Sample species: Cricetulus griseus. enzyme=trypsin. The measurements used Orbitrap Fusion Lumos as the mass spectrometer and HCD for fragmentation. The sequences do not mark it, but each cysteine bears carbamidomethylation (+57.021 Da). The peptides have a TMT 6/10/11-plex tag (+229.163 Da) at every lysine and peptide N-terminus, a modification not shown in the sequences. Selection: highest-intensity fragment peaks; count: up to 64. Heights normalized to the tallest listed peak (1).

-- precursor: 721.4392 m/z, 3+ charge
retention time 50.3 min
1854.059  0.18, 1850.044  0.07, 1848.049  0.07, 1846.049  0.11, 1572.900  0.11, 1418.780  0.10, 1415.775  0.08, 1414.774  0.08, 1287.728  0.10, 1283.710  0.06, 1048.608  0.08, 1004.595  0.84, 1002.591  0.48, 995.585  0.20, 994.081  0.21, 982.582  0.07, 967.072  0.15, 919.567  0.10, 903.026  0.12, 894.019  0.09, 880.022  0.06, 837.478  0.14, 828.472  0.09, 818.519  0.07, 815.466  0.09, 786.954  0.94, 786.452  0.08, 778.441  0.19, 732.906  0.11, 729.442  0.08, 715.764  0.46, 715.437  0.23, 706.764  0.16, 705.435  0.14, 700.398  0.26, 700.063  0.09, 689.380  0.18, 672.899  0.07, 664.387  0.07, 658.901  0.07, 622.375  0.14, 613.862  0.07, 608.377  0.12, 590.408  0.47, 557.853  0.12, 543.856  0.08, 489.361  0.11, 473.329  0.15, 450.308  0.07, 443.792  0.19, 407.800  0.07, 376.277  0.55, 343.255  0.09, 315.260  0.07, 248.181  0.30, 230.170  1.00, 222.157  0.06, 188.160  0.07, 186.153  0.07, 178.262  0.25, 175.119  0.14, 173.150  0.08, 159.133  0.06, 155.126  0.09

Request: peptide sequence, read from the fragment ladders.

Taking the precursor at m/z 721.4392 with its charge of 3+, we get a neutral mass of 2161.296 Da.

Start at 19.018 (water plus a proton) and follow the y series from the C-terminus:
y1 376.277: +357.259 = K(+229.16)
y2 489.361: +113.084 = L/I
y3 590.408: +101.047 = T
y4 705.435: +115.027 = D
y5 818.519: +113.084 = L/I
y6 919.567: +101.048 = T
y7 1048.608: +129.041 = E
The gap from the last y ion to the whole peptide (MH+) is 1113.70, which corresponds to a gap (residues unknown)

The b ions, taken from the N-terminus, build up from a proton (1.007):
b1 343.255: +342.248 = L/I with the terminal +229.16
b? 1572.900: +1229.645 = a gap (residues unknown)
The gap from the last b ion to the whole peptide (MH+, less water) is 571.39, which corresponds to a gap (residues unknown)

Between the cleavages of b 343.255 and y 1048.608, by the precursor mass: 771.45 = a gap (residues unknown)

Partial sequence: L<771.45>ETLDTLK. Each L may be isoleucine.

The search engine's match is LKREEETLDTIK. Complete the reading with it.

771.45 = K(+229.16)REE (calculated 771.444)
Total: 2161.293 Da calculated, 2161.296 Da from the precursor.

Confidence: confident, 99%
Fragment annotation: 230.170 = whole tag; 315.260 = a1; 343.255 = b1; 376.277 = y1; 489.361 = y2; 557.853 = b5²⁺; 590.408 = y3; 613.862 = b6-NH3²⁺; 622.375 = b6²⁺; 664.387 = b7-NH3²⁺; 672.899 = b7²⁺; 705.435 = y4; 715.437 = p-H2O³⁺; 715.764 = p-NH3³⁺; 729.442 = b8²⁺; 778.441 = b9-NH3²⁺; 786.954 = b9²⁺; 818.519 = y5; 828.472 = b10-H2O²⁺; 837.478 = b10²⁺; 894.019 = b11²⁺; 919.567 = y6; 1048.608 = y7; 1572.900 = b9